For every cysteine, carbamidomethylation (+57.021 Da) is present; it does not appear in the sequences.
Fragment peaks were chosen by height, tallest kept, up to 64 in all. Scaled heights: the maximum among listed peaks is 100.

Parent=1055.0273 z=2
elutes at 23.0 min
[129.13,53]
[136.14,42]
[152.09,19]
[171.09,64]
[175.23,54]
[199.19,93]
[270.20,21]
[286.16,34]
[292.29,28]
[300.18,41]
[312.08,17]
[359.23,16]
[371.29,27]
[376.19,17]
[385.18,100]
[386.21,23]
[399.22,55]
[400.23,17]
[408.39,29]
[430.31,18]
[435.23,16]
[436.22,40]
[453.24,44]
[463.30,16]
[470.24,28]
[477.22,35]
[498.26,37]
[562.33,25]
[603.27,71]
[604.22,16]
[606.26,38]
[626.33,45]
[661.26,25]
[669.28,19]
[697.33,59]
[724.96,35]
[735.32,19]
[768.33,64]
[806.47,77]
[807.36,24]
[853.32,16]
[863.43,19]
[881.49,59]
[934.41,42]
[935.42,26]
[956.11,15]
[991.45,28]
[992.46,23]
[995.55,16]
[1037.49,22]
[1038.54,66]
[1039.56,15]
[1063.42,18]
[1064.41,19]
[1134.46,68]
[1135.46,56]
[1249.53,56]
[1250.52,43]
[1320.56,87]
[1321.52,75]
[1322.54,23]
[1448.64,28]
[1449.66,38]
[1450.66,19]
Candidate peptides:
  VVADLYKADAEKAEETSNR | near certain, 99%
PTMs: none
Mass error: +0.7 ppm
Explained intensity: 52%
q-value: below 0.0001
Organism: Escherichia coli
Assignments: Imm-Y = 136.14 | a2 = 171.09 | y1 = 175.23 | b2 = 199.19 | b3 = 270.20 | y3-NH3 = 359.23 | y3 = 376.19 | b4 = 385.18 | b4 isotope = 386.21 | a5 = 470.24 | y4 = 477.22 | b5 = 498.26 | y5 = 606.26 | b6 = 661.26 | y13++ = 724.96 | y6 = 735.32 | y7 or y14++ = 806.47 | y8 = 934.41 | y8 isotope = 935.42 | y17++ = 956.11 | y9 = 1063.42 | y10 = 1134.46 | y10 isotope = 1135.46 | y11 = 1249.53 | y11 isotope = 1250.52 | y12 = 1320.56 | y12 isotope = 1321.52 | y13 = 1448.64

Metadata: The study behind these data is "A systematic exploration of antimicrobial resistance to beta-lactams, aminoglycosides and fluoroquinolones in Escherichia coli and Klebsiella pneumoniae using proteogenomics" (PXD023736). The sample is from Escherichia coli. Experimental condition: material: cell pellet; medium: Mueller-Hinton II broth; time: overnight culture. The protease here was trypsin. Precursors were fragmented using HCD; instrument: Orbitrap Fusion Lumos. Expect fragment mass errors of up to 0.5 m/z.